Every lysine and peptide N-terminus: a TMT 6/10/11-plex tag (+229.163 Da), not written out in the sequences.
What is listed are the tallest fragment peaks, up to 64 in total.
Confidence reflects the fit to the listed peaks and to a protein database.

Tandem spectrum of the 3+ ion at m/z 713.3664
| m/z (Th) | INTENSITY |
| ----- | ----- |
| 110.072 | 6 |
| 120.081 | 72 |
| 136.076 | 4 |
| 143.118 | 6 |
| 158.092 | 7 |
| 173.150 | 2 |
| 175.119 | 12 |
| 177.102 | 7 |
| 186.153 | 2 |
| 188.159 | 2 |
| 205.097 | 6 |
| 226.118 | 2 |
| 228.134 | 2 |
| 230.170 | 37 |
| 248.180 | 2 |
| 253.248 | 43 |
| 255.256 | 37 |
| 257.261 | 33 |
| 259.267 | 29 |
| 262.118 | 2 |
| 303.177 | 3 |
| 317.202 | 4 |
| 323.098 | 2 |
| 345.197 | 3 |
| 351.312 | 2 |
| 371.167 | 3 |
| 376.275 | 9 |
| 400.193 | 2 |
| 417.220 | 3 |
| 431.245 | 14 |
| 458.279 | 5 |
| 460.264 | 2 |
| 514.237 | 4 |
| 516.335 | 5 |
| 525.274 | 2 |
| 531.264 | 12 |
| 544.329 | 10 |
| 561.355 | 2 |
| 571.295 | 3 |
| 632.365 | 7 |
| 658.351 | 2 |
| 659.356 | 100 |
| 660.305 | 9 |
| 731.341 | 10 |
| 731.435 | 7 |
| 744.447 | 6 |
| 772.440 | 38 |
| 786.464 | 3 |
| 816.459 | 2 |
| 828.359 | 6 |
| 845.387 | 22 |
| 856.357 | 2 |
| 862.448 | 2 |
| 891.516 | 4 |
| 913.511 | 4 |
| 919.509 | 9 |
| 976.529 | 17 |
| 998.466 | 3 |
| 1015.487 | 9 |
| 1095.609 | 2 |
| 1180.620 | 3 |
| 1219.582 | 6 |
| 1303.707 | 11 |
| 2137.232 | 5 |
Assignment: SNLDLFGFGINAENNQR (confident, 99%)
Molecular formula: C90[13C]4H145N26[15N]O30; Theoretical neutral mass: 2137.0755 Da; Bond coverage: 16 of 16; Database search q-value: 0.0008; Source protein: Cupin type-1 domain-containing protein (KIW84_056125, A0A9D5AGJ1); Taxon: Pisum sativum; Precursor neutral mass: 2137.077 Da; Cleavage: one end was not made by the enzyme
Assignments: 120.081 immonium F; 158.092 y1-NH3; 175.119 y1; 177.102 internal FG-CO; 205.097 internal FG; 228.134 internal NL; 230.170 intact tag; 262.118 internal GFG; 303.177 y2; 317.202 b1; 400.193 y3-NH3; 417.220 y3; 431.245 b2; 514.237 y4-NH3; 516.335 a3; 531.264 y4; 544.329 b3; 659.356 b4; 660.305 y5; 731.341 y6; 744.447 a5; 772.440 b5; 828.359 y7-NH3; 845.387 y7; 891.516 a6; 919.509 b6; 976.529 b7; 998.466 y9-NH3; 1015.487 y9; 1180.620 b9; 1219.582 y11

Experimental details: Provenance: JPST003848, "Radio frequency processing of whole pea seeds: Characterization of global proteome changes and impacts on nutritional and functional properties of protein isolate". Taxon: Lathyrus oleraceus subsp. oleraceus. The sample: material: seed protein isolate. The proteins were cleaved with trypsin. The experiment used Q Exactive as its mass spectrometer.